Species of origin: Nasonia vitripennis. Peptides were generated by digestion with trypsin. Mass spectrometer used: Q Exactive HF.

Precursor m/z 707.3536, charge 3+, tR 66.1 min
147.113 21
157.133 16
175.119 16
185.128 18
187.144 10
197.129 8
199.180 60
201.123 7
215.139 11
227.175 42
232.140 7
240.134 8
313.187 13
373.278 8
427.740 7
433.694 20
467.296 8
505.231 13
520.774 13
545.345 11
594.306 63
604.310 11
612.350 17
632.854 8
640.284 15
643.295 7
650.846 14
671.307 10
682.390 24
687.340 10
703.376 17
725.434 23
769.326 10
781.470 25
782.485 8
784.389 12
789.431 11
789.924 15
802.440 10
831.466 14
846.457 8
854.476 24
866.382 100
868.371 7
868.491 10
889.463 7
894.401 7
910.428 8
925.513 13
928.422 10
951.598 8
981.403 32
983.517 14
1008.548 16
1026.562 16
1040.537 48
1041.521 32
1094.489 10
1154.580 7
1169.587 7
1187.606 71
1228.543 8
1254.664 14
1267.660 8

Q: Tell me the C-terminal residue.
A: Arginine, i.e. R.

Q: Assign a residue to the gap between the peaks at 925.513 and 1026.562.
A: The separation is 101.049, consistent with threonine (T) at residue mass 101.048.

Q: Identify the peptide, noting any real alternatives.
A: {"AIRDGVIEATLDPENGYMR": "very high"}

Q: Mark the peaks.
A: y7+ (866.382); y8+ (981.403); b8+ (854.476); b7+ (725.434); y7++ (433.694); b2+ (185.128); b6+ (612.350); a2+ (157.133); b10-H2O+ (1008.548); y1+ (175.119); b10+ (1026.562); y5+ (640.284); b12+ (1254.664); b9+ (925.513); y6+ (769.326); y9+ (1094.489); b8++ (427.740)
Probably co-isolated: LLFGDSVHGDLLK [z=2] - y1+ (147.113); b2+ (227.175); y3+ (373.278); y6+ (682.390); y8+ (868.491); y9+ (983.517); y10+ (1040.537); b11+ (1154.580); y11+ (1187.606); b12+ (1267.660)